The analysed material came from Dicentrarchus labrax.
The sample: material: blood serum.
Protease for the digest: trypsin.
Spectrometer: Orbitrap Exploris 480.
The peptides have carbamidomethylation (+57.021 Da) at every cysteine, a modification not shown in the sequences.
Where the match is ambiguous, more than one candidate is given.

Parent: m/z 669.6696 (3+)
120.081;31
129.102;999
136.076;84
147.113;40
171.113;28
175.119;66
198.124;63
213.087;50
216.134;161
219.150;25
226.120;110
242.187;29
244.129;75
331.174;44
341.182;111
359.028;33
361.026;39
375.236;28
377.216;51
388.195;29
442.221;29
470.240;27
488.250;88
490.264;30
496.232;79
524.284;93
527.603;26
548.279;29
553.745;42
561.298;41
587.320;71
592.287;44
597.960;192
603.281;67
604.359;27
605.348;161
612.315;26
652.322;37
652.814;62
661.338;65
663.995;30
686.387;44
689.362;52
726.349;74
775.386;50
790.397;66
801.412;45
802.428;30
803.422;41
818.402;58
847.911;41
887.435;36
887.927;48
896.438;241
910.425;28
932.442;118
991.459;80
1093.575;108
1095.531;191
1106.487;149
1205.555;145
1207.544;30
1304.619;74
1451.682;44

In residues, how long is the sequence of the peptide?
Length: 17 residues.

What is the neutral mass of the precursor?
2005.987 Da, obtained as 3 × (m/z − 1.00728).

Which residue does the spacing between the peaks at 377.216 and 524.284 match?
Here the gap is 147.068, a match for phenylalanine (F) with its residue mass of 147.068.

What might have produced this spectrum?
SKPDKFVVN[Deamidated]SENHFTTR, 99%

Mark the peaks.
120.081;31 [Imm-F]
129.102;999 [none]
136.076;84 [none]
147.113;40 [none]
171.113;28 [none]
175.119;66 [y1+]
198.124;63 [b2-H2O+]
213.087;50 [none]
216.134;161 [b2+]
219.150;25 [none]
226.120;110 [none]
242.187;29 [none]
244.129;75 [none]
331.174;44 [y5++]
341.182;111 [internal-KPD]
359.028;33 [none]
361.026;39 [none]
375.236;28 [none]
377.216;51 [y3+]
388.195;29 [y6++]
442.221;29 [none]
470.240;27 [none]
488.250;88 [internal-PDKF]
490.264;30 [internal-DKFV]
496.232;79 [y8++]
524.284;93 [y4+]
527.603;26 [none]
548.279;29 [none]
553.745;42 [y9++]
561.298;41 [none]
587.320;71 [internal-PDKFV]
592.287;44 [none]
597.960;192 [y15+++]
603.281;67 [y10++]
604.359;27 [none]
605.348;161 [none]
612.315;26 [none]
652.322;37 [none]
652.814;62 [y11++]
661.338;65 [y5+]
663.995;30 [parent-NH3+++]
686.387;44 [internal-PDKFVV]
689.362;52 [none]
726.349;74 [y12++]
775.386;50 [y6+]
790.397;66 [y13++]
801.412;45 [none]
802.428;30 [none]
803.422;41 [none]
818.402;58 [none]
847.911;41 [y14++]
887.435;36 [y15-H2O++]
887.927;48 [y15-NH3++]
896.438;241 [y15++]
910.425;28 [none]
932.442;118 [none]
991.459;80 [y8+]
1093.575;108 [none]
1095.531;191 [none]
1106.487;149 [y9+]
1205.555;145 [y10+]
1207.544;30 [none]
1304.619;74 [y11+]
1451.682;44 [y12+]